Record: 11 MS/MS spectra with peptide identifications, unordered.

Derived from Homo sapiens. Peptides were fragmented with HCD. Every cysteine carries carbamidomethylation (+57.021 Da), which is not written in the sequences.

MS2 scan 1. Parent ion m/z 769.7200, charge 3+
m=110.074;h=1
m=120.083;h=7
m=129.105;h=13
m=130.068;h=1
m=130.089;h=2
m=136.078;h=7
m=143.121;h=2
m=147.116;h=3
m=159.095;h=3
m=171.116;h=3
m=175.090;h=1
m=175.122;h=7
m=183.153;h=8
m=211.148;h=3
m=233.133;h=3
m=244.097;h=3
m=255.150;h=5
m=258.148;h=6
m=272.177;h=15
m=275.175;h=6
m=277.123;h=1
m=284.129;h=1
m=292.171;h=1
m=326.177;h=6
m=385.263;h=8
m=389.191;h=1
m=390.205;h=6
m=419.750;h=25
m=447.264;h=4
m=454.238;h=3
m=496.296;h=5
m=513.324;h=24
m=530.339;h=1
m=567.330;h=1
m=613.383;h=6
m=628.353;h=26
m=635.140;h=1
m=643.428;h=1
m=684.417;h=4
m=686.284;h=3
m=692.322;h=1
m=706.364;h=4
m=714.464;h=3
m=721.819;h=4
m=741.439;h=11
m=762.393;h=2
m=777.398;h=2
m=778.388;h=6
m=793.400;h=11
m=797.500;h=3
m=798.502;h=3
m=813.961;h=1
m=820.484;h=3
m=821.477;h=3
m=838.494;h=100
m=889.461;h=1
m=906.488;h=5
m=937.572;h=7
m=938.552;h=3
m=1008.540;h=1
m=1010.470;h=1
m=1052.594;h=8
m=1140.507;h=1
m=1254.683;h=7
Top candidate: YNDRRYKVCDVPLDQLPR (0.90)
Elemental formula: C100H159N31O30S
Source protein: Bisphosphoglycerate mutase (BPGM, P07738)
Species: Homo sapiens
Identified fragments: y1 (175.12); y2 (272.18); y3 (385.26); y4 (513.32); y5 (628.35); y6 (741.44); y7 (838.49); y7++ (419.75); y8 (937.57); y9 (1052.59); y2-NH3 (255.15); y4-NH3 (496.30); y7-H2O (820.48); internal PL-CO (183.15); internal PL (211.15); internal DQ (244.10); internal YK (292.17); internal PLD (326.18); internal PLDQ (454.24); Imm-Y (136.08)

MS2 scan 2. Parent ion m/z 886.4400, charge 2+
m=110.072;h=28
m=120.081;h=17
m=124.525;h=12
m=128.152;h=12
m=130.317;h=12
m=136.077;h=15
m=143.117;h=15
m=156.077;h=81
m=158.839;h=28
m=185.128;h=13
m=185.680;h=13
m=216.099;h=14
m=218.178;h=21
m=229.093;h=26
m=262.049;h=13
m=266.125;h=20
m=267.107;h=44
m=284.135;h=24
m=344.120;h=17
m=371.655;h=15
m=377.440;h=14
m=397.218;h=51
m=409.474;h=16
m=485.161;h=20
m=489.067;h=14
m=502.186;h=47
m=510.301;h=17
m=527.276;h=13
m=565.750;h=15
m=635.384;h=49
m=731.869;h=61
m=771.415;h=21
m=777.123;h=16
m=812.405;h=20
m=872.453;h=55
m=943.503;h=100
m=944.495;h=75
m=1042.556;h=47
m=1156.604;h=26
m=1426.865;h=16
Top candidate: ASNNDLNVATNFLLQH with an M+1 precursor (0.90)
Elemental formula: C76H119N23O26
Source protein: Ubiquitin-associated domain-containing protein 2 (UBAC2, Q8NBM4)
Species: Homo sapiens
Identified fragments: y1 (156.08); y2 (284.14); y3 (397.22); y4 (510.30); y6 (771.42); y7 (872.45); y8 (943.50); y9 (1042.56); y10 (1156.60); b5 (502.19); y2-H2O (266.13); y2-NH3 (267.11); b5-NH3 (485.16); internal TN (216.10); internal NN (229.09); internal NND (344.12); Imm-H (110.07); Imm-F (120.08)

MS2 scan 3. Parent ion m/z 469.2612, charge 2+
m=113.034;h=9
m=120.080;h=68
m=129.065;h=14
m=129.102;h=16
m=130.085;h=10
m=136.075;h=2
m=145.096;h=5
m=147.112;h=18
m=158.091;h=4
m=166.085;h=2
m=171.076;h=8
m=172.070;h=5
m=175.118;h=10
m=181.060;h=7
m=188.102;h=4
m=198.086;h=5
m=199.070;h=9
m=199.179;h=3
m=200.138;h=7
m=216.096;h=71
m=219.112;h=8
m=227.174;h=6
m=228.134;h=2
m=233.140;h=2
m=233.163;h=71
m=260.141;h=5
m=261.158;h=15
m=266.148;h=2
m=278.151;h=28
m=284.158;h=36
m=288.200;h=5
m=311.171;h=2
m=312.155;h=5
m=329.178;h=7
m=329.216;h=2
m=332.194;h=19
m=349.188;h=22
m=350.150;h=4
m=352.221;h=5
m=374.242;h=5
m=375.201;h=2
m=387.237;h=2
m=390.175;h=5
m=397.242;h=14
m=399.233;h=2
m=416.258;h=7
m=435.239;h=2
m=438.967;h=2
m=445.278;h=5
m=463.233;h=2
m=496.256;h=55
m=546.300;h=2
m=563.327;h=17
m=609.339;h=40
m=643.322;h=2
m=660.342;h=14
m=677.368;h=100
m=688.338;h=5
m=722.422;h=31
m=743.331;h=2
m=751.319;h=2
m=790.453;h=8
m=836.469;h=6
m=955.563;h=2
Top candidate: TNILFAMK (0.99)
Elemental formula: C43H72N10O11S
Source protein: Fasciculation and elongation protein zeta-1 (FEZ1, Q99689)
Species: Homo sapiens
Identified fragments: y1 (147.11); y2 (278.15); y3 (349.19); y4 (496.26); y5 (609.34); y6 (722.42); y7 (836.47); b2 (216.10); b3 (329.18); y1-H2O (129.10); y1-NH3 (130.09); y2-H2O (260.14); b2-H2O (198.09); b2-NH3 (199.07); b3-H2O (311.17); b3-NH3 (312.16); a2 (188.10); internal IL-CO (199.18); internal NI-CO (200.14); internal FA (219.11); internal IL (227.17); internal NI (228.13); internal LF-CO (233.16); internal LF (261.16); internal LFA (332.19); internal FAM (350.15); internal ILF (374.24); internal ILFA (445.28); internal LFAM (463.23); Imm-F (120.08)

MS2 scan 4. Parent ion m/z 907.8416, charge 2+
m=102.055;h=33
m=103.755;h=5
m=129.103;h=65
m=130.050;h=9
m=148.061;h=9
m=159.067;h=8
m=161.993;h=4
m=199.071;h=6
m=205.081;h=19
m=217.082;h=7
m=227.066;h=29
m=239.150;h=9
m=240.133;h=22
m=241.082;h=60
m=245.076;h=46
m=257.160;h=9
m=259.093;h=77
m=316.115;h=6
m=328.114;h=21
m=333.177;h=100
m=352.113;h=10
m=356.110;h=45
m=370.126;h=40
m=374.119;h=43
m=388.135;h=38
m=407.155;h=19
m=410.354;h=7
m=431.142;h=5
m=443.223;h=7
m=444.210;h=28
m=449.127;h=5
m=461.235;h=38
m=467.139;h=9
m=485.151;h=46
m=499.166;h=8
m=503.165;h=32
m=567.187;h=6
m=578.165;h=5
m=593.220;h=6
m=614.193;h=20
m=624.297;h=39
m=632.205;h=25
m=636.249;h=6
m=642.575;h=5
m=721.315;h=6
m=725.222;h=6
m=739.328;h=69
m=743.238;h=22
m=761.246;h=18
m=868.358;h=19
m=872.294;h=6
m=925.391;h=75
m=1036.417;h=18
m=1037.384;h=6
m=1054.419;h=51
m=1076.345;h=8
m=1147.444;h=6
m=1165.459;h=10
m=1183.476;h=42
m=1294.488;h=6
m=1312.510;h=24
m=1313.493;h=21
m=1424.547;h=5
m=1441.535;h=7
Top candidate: EDEEEEEGEN(deam)YQKGE (0.99)
Elemental formula: C72H103N17O38
Source protein: Secretogranin-1 (CHGB, P05060)
Species: Homo sapiens
Identified fragments: y1 (148.06); y2 (205.08); y3 (333.18); y4 (461.24); y5 (624.30); y6 (739.33); y7 (868.36); y8 (925.39); y9 (1054.42); y10 (1183.48); y11 (1312.51); y12 (1441.54); b2 (245.08); b3 (374.12); b4 (503.17); b5 (632.21); b6 (761.25); b9 (1076.35); y1-H2O (130.05); y4-H2O (443.22); y4-NH3 (444.21); y6-H2O (721.32); y9-H2O (1036.42); y10-H2O (1165.46); y11-H2O (1294.49); y12-NH3 (1424.55); b2-H2O (227.07); b3-H2O (356.11); b4-H2O (485.15); b5-H2O (614.19); b6-H2O (743.24); b7-H2O (872.29); a1 (102.06); a2 (217.08); internal EE-H2O (241.08); internal QK (257.16); internal EE (259.09); internal EEG (316.12); internal EEE-H2O (370.13); internal EEE (388.14); internal N(deam)YQ (407.16); internal EGEN(deam) (431.14)

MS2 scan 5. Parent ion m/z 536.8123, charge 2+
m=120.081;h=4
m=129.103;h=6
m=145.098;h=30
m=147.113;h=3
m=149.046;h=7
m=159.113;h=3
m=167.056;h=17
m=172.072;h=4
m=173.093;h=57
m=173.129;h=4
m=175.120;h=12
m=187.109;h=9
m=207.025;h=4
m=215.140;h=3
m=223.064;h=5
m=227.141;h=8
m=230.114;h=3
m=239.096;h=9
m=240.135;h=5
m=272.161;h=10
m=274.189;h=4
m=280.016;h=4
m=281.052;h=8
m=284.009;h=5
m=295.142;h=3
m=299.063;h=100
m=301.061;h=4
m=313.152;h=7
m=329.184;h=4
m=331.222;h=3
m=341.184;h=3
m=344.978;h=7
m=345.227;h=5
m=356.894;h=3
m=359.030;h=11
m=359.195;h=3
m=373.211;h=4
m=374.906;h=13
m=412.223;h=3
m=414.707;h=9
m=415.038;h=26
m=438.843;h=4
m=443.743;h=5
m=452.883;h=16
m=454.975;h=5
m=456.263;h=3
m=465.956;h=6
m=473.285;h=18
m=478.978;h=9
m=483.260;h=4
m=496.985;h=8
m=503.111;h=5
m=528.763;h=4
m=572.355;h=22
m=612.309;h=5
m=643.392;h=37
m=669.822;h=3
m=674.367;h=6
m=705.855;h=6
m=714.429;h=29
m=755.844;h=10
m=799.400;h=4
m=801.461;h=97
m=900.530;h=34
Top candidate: TAVSAAVQAVR (0.99)
Elemental formula: C45H81N15O15
Source protein: Spermatid perinuclear RNA-binding protein (STRBP, Q96SI9)
Species: Homo sapiens
Identified fragments: y1 (175.12); y2 (274.19); y3 (345.23); y4 (473.29); y5 (572.36); y6 (643.39); y7 (714.43); y8 (801.46); y9 (900.53); b2 (173.09); b3 (272.16); b4 (359.20); y4-NH3 (456.26); b4-H2O (341.18); b5-H2O (412.22); b6-H2O (483.26); a2 (145.10); internal VS-CO (159.11); internal VS (187.11); internal SAA (230.11); internal AVSA (329.18)

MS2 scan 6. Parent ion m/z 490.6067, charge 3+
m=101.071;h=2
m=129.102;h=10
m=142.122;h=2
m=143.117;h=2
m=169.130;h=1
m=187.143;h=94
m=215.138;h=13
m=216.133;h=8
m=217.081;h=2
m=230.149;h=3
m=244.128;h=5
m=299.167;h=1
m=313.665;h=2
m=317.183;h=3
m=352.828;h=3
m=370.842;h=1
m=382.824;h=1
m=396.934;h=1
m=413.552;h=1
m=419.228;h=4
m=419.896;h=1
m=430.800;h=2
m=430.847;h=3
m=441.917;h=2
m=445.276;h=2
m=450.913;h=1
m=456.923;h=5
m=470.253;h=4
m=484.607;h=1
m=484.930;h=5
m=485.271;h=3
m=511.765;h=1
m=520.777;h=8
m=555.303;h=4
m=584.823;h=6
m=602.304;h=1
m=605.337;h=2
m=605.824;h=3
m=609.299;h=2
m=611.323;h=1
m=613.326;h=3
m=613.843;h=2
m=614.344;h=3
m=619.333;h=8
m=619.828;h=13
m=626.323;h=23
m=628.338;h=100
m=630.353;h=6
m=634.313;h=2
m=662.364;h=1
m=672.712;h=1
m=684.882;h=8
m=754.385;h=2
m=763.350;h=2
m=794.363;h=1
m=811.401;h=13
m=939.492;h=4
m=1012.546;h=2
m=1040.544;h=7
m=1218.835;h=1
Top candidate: TISKTKGQPREPQ (0.99)
Elemental formula: C62H108N20O21
Identified fragments: y2 (244.13); y5 (626.32); y5++ (313.67); y6 (754.39); y7 (811.40); y8 (939.49); y8++ (470.25); y9 (1040.54); y9++ (520.78); y10++ (584.82); y11++ (628.34); y11+++ (419.23); y12++ (684.88); y12+++ (456.92); b2 (215.14); b11++ (613.84); b12++ (662.36); y5-NH3 (609.30); y9-H2O++ (511.77); y11-H2O++ (619.33); y11-NH3++ (619.83); b11-NH3++ (605.34); a2 (187.14); precursor-NH3+++ (484.93); internal SK (216.13); internal KT (230.15); internal SKT-H2O (299.17); internal SKT (317.18); internal SKTK (445.28); Imm-Q (101.07); b11++ iso1 (614.34)

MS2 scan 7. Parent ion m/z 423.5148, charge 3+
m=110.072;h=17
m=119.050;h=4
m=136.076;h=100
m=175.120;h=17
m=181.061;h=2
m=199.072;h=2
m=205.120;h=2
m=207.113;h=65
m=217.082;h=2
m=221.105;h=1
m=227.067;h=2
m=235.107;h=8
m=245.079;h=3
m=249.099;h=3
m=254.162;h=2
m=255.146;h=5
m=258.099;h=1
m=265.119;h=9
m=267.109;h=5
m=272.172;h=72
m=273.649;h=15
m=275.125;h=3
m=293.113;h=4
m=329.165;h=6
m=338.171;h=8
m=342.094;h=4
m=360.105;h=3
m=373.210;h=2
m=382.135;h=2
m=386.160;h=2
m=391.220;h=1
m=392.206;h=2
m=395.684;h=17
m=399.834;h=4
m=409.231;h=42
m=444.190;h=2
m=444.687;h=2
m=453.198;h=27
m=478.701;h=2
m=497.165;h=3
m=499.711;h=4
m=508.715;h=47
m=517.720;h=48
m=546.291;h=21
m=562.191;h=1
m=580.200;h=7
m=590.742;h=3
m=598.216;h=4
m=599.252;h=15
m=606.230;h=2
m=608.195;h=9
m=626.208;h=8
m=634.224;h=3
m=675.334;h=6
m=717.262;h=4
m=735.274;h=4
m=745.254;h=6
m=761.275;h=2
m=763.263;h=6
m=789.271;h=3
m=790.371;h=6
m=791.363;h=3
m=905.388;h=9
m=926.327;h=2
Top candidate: AYEDDEHHPR (0.99)
Elemental formula: C53H73N17O20
Source protein: DnaJ homolog subfamily A member 1 (DNAJA1, P31689)
Species: Homo sapiens
Identified fragments: y1 (175.12); y2 (272.17); y3 (409.23); y3++ (205.12); y4 (546.29); y4++ (273.65); y5 (675.33); y5++ (338.17); y6++ (395.68); y7 (905.39); y7++ (453.20); y8++ (517.72); y9++ (599.25); y9+++ (399.83); b2 (235.11); y2-H2O (254.16); y2-NH3 (255.15); y3-H2O (391.22); y3-NH3 (392.21); y5-H2O++ (329.17); y7-H2O++ (444.19); y7-NH3++ (444.69); y8-H2O++ (508.72); y9-NH3++ (590.74); a2 (207.11); internal ED-CO (217.08); internal ED-H2O (227.07); internal ED (245.08); internal EH-H2O (249.10); internal YE-CO (265.12); internal EH (267.11); internal HH (275.13); internal YE (293.11); internal EDD-H2O (342.09); internal EDD (360.11); internal DEH (382.14); internal DDEH (497.17); Imm-H (110.07); Imm-Y (136.08)

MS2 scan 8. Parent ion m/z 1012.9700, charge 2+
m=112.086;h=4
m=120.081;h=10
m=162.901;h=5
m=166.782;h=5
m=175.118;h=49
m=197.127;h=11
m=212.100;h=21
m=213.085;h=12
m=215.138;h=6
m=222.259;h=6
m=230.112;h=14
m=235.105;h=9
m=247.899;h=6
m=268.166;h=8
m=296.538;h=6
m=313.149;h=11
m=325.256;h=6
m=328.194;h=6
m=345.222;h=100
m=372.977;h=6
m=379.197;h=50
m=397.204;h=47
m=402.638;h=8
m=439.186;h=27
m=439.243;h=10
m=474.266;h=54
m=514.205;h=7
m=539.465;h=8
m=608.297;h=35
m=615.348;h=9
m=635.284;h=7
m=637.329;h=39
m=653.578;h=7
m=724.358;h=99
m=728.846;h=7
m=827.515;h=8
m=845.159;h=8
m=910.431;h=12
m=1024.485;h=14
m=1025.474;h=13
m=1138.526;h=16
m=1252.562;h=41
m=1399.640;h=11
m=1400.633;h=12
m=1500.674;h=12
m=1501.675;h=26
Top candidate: (pyro)-QALTQTFNNNWSYEGLR (0.99)
Elemental formula: C90H129N25O29
Source protein: Fasciculation and elongation protein zeta-1 (FEZ1, Q99689)
Species: Homo sapiens
Identified fragments: y1 (175.12); y3 (345.22); y4 (474.27); y5 (637.33); y6 (724.36); y7 (910.43); y8 (1024.49); y9 (1138.53); y10 (1252.56); y11 (1399.64); y12 (1500.67); b4 (397.20); y3-NH3 (328.19); b4-H2O (379.20); b6-H2O (608.30); a3 (268.17); internal LT-H2O (197.13); internal TQ-H2O (212.10); internal LT (215.14); internal TQ (230.11); Imm-R-NH3 (112.09); Imm-F (120.08); y11 iso1 (1400.63)

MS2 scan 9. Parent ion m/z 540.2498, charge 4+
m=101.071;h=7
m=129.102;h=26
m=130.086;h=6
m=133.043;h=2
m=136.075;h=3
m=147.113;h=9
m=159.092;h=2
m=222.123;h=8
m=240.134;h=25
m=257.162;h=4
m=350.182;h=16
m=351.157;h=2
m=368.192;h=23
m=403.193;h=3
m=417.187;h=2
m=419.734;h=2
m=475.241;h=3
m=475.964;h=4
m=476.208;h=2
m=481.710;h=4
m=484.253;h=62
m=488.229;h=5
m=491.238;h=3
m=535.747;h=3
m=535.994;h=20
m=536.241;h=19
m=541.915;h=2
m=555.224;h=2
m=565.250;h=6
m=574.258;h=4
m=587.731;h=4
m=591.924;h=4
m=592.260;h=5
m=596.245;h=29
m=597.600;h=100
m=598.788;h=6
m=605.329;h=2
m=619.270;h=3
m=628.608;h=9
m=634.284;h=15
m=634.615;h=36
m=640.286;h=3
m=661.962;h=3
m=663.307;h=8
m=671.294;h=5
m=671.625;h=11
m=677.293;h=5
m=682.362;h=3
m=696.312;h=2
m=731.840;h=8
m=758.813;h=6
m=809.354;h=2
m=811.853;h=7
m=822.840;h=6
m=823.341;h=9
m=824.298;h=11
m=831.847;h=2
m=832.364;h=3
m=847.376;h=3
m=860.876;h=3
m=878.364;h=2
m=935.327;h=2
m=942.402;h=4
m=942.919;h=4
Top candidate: (pyro)-QKQPACHENDERPFYQK (0.99)
Elemental formula: C93H136N28O30S
Source protein: Kappa-casein (CSN3, P07498)
Species: Homo sapiens
Identified fragments: y1 (147.11); y6++ (419.73); y7++ (484.25); y9++ (598.79); y10++ (663.31); y11++ (731.84); y11+++ (488.23); y12++ (811.85); y13++ (847.38); y13+++ (565.25); y14+++ (597.60); y15+++ (640.29); b2 (240.13); b3 (368.19); b6 (696.31); b7++ (417.19); b8++ (481.71); b10++ (596.25); b14++ (860.88); b14+++ (574.26); b15++ (942.40); b15+++ (628.61); b16+++ (671.29); y1-H2O (129.10); y1-NH3 (130.09); y2-H2O (257.16); b2-H2O (222.12); b3-H2O (350.18); b10-NH3++ (587.73); precursor-H2O++++ (535.75); precursor-NH3++++ (535.99); Imm-Q (101.07); Imm-C(cam) (133.04); Imm-Y (136.08); precursor-NH3++++ iso1 (536.24); b16+++ iso1 (671.63)

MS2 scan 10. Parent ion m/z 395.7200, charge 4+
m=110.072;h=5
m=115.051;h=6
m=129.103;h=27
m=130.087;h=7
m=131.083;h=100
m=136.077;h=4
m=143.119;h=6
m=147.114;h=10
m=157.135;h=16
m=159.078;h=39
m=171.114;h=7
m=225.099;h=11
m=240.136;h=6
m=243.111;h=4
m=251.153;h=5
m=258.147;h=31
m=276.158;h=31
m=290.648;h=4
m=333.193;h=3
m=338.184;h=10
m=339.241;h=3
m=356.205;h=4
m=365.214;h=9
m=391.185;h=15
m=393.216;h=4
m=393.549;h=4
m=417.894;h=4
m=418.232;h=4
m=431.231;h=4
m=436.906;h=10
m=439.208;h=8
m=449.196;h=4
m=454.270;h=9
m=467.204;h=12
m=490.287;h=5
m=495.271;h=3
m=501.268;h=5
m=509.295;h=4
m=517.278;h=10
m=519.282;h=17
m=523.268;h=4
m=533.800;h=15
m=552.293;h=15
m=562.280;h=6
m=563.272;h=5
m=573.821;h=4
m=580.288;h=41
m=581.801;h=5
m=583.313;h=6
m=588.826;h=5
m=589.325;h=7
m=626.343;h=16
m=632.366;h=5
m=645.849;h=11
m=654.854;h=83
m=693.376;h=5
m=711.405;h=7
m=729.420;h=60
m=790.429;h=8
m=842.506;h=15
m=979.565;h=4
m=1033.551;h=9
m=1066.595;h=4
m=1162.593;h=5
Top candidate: SALGGQSHLPIKDEK (0.99)
Elemental formula: C68H114N20O23
Source protein: Transducin-like enhancer protein 4 (TLE4, Q04727)
Species: Homo sapiens
Identified fragments: y1 (147.11); y2 (276.16); y3 (391.19); y4 (519.28); y5 (632.37); y6 (729.42); y6++ (365.21); y7 (842.51); y8 (979.57); y8++ (490.29); y9 (1066.60); y9++ (533.80); y9+++ (356.21); y11++ (626.34); y11+++ (417.89); y12++ (654.85); y12+++ (436.91); b2 (159.08); y1-H2O (129.10); y1-NH3 (130.09); y2-H2O (258.15); y4-H2O (501.27); y10-H2O++ (588.83); y10-NH3++ (589.33); y12-H2O++ (645.85); a2 (131.08); precursor++ (790.43); internal GG (115.05); internal LG-CO (143.12); internal LG (171.11); internal SH (225.10); internal GGQ (243.11); internal HL (251.15); internal SHL (338.18); internal PIK (339.24); internal PIKD (454.27); internal PIKDE (583.31); Imm-H (110.07); y11+++ iso1 (418.23)

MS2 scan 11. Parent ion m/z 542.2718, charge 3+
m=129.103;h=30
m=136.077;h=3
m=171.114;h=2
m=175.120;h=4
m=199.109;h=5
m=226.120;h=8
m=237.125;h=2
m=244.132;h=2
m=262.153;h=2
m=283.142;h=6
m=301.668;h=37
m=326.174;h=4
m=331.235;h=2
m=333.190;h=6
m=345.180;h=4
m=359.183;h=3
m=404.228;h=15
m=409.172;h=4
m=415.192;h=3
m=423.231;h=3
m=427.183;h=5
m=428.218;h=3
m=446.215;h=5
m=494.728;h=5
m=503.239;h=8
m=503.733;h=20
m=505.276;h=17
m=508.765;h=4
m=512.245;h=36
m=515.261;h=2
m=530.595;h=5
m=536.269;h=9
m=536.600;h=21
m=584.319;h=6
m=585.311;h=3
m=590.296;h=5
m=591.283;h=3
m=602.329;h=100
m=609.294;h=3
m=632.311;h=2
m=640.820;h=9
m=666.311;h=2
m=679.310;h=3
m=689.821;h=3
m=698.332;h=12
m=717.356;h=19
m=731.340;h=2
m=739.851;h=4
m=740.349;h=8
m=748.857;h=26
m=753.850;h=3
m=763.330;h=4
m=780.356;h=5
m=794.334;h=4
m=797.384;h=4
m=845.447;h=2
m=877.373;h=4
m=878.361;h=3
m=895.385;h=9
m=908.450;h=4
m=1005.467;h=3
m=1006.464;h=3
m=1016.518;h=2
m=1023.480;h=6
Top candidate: KTDTYGNKDPTAASR (0.99)
Elemental formula: C67H109N21O26
Source protein: tRNA wybutosine-synthesizing protein 5 (TYW5, A2RUC4)
Species: Homo sapiens
Identified fragments: y1 (175.12); y2 (262.15); y3 (333.19); y4 (404.23); y5 (505.28); y6 (602.33); y6++ (301.67); y7 (717.36); y7++ (359.18); y8 (845.45); y8++ (423.23); y10 (1016.52); y10++ (508.77); y11++ (590.30); y12++ (640.82); y13++ (698.33); y14++ (748.86); b3 (345.18); b5 (609.29); b6 (666.31); b7 (780.36); b8 (908.45); b9 (1023.48); b9++ (512.25); y6-H2O (584.32); y12-NH3++ (632.31); y13-NH3++ (689.82); y14-H2O++ (739.85); y14-NH3++ (740.35); b4-H2O (428.22); b5-H2O (591.28); b7-NH3 (763.33); b8-NH3++ (446.22); b9-H2O (1005.47); b9-H2O++ (503.24); b9-NH3++ (503.73); precursor-H2O+++ (536.27); precursor-NH3+++ (536.60); internal PT-CO (171.11); internal PT (199.11); internal KD (244.13); Imm-Y (136.08); b9-H2O iso1 (1006.46)